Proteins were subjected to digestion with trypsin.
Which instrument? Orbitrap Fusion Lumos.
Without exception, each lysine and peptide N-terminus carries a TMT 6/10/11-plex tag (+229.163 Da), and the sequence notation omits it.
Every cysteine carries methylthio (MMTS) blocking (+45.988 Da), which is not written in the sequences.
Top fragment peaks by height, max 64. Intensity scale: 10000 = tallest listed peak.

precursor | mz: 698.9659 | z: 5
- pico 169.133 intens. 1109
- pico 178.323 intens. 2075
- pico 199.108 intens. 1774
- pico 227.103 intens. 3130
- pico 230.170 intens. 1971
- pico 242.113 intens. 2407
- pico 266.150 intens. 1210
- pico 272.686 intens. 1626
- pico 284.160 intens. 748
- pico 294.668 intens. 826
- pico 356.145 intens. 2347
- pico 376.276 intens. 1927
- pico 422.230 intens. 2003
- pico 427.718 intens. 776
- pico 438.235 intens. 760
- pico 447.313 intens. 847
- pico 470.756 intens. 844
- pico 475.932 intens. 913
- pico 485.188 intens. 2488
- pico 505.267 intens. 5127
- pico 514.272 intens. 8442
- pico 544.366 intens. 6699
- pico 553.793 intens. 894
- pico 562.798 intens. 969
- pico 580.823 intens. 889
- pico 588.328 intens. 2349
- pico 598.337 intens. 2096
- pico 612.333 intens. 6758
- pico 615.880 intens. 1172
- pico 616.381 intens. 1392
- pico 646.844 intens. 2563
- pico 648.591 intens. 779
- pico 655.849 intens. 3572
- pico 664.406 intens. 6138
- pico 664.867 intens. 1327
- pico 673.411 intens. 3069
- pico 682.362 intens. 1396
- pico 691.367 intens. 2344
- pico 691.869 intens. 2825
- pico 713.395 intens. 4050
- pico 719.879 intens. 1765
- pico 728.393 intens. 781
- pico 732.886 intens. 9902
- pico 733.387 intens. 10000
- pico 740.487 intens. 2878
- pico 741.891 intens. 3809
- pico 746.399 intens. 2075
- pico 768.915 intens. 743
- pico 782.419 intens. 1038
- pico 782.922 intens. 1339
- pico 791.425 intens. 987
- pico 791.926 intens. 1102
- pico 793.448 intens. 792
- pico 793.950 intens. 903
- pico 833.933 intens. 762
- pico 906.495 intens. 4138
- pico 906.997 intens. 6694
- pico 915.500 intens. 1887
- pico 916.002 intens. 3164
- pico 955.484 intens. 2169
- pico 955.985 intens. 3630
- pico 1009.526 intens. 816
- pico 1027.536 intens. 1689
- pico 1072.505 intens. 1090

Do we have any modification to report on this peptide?
Yes. The peptide carries the following: phosphorylation on S24.

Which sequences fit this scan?
1. RSDSAPPSPVSATVPEEEPPAPRS(ph)PVPAK [firm]

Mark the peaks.
199.108 [internal-PE-CO]; 227.103 [internal-PE]; 230.170 [intact tag]; 266.150 [internal-APP]; 272.686 [y3++]; 284.160 [internal-SPV]; 294.668 [b3++]; 356.145 [internal-PEE]; 376.276 [y1]; 422.230 [b6++]; 447.313 [y2]; 470.756 [b7++]; 475.932 [y11+++]; 485.188 [internal-PEEE]; 505.267 [b8-H2O++]; 514.272 [b8++]; 544.366 [y3]; 553.793 [b9-H2O++]; 562.798 [b9++]; 580.823 [y8++]; 588.328 [b3]; 612.333 [b10++]; 615.880 [y10-H3PO4++]; 616.381 [y10-H3PO4++ M+1]; 646.844 [b11-H2O++]; 655.849 [b11++]; 664.406 [y11-H3PO4++]; 664.867 [y10++]; 682.362 [b12-H2O++]; 691.367 [b12++]; 691.869 [b12++ M+1]; 713.395 [y11++]; 728.393 [b5-H2O]; 732.886 [b13-H2O++]; 733.387 [b13-H2O++ M+1]; 740.487 [y5]; 741.891 [b13++]; 746.399 [b5]; 768.915 [y12-H2O++]; 782.419 [b14-H2O++]; 782.922 [b14-H2O++ M+1]; 791.425 [b14++]; 791.926 [b14++ M+1]; 793.448 [y13-H3PO4++]; 793.950 [y13-H3PO4++ M+1]; 906.495 [y15-H3PO4++]; 906.997 [y15-H3PO4++ M+1]; 955.484 [y15++]; 955.985 [y15++ M+1]; 1009.526 [b8-H2O]; 1027.536 [b8]